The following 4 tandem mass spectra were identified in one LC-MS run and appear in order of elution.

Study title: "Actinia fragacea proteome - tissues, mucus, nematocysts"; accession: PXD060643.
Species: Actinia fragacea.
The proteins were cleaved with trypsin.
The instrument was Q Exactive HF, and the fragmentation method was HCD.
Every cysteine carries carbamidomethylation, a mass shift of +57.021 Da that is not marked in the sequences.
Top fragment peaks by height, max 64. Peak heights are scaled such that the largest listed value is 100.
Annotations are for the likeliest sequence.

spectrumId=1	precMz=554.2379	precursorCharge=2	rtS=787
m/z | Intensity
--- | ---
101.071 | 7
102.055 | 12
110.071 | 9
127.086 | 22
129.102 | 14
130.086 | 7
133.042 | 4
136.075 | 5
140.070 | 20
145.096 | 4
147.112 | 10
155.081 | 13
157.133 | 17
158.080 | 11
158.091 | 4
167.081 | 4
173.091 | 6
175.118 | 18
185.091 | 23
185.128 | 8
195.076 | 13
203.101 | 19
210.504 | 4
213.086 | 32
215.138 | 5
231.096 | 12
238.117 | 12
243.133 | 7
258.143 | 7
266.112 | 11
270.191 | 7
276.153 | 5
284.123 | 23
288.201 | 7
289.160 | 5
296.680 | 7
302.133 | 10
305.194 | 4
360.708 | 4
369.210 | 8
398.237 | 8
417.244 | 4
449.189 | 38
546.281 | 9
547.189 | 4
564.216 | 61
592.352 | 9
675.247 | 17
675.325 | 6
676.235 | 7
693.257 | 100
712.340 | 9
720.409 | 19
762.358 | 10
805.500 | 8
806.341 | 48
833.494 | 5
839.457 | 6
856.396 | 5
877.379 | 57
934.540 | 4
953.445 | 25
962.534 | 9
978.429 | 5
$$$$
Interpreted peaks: 175.118 y1+, 288.201 y2+, 417.244 y3+, 546.281 y4+, 675.325 y5+, 762.358 y6+, 877.379 y7+, 978.429 y8+, 231.096 b2+, 158.091 y1-NH3+, 213.086 b2-H2O+, 102.055 a1+, 203.101 a2+
Best hit: ETDSEEEIR - fairly high, 90%
Likely interfering peptide: RLPPQQIEK [z=2] - 147.112 y1+, 270.191 b2+, 276.153 y2+, 592.352 b5+, 720.409 b6+, 833.494 b7+, 839.457 y7+, 962.534 b8+

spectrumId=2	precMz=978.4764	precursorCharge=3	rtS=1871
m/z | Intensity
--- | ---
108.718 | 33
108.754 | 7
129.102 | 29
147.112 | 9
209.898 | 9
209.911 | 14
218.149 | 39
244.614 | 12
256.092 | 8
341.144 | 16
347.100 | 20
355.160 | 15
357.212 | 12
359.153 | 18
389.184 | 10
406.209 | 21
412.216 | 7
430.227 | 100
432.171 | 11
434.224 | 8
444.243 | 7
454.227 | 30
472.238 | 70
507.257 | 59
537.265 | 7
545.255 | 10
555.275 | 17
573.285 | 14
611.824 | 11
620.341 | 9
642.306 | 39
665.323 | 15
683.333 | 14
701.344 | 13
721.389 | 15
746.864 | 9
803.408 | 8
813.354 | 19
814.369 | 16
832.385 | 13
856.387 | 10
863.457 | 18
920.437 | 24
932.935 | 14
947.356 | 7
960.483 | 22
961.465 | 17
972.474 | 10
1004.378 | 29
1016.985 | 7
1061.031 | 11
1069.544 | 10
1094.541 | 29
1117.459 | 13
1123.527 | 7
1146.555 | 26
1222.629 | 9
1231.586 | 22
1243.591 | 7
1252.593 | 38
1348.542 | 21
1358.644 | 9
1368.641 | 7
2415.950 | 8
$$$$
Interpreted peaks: 147.112 y1+, 218.149 y2+, 430.227 y4+, 545.255 y5+, 642.306 y6+, 1094.541 y10+, 1222.629 y11+, 611.824 y11++, 932.935 y16++, 1061.031 y18++, 1231.586 y21++, 357.212 b3+, 472.238 b4+, 813.354 b7+, 1069.544 b9+, 856.387 b14++, 920.437 b15++, 1146.555 b19++, 1252.593 b21++, 1358.644 b23++, 129.102 y1-H2O+, 412.216 y4-H2O+, 454.227 b4-H2O+, 1243.591 b21-H2O++, 444.243 a4+, 972.474 precursor-H2O+++, 665.323 internal-PQNIPD
Best hit: KIDDPEDKKPEDWDKPQNIPDPDAK - fairly high, 90%

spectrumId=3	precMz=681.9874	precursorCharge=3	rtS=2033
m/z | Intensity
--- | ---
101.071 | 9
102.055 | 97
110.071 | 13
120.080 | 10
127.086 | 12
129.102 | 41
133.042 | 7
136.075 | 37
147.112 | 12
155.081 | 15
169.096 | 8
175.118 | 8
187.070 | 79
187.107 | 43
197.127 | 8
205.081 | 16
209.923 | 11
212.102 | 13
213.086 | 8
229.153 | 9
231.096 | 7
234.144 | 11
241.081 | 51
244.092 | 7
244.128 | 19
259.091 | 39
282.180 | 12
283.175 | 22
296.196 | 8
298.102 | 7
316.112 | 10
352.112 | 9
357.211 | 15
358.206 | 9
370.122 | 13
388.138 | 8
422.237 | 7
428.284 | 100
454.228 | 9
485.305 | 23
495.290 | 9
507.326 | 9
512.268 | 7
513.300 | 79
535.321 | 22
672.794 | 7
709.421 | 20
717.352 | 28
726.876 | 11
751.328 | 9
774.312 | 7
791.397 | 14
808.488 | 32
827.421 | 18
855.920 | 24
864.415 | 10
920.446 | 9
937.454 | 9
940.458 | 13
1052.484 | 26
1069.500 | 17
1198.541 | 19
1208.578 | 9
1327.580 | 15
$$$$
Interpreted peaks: 205.081 y2+, 357.211 b3+, 513.300 b5+, 709.421 b7+, 808.488 b8+, 726.876 b13++, 791.397 b14++, 855.920 b15++, 920.446 b16++, 187.070 y2-H2O+, 316.112 y3-H2O+, 495.290 b5-H2O+, 485.305 a5+, 296.196 internal-VPV, 102.055 imm. E
Best hit: KLDGVPVVKEEEEEEEEG - fairly high, 90%

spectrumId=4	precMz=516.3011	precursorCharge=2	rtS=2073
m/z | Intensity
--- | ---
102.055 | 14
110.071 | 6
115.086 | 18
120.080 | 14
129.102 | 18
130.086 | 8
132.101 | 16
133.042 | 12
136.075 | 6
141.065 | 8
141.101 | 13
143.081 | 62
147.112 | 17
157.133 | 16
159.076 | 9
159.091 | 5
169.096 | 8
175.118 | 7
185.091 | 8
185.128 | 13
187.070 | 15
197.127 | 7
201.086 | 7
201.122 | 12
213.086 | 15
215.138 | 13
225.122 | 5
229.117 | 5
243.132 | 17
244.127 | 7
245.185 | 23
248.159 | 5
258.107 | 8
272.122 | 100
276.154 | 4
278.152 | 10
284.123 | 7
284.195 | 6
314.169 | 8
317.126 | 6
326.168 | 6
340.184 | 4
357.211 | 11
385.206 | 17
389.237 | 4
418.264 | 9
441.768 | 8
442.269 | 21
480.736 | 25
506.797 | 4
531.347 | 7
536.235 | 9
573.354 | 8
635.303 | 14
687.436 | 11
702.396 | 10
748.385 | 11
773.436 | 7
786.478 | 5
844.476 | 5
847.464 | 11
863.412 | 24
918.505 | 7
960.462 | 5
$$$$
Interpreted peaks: 147.112 y1+, 248.159 y2+, 418.264 y4+, 531.347 y5+, 687.436 y7+, 847.464 y8+, 918.505 y9+, 185.128 b2+, 129.102 y1-H2O+, 130.086 y1-NH3+, 157.133 a2+, 133.042 imm. C(cam)
Best hit: LACGVIGITK - fairly high, 90%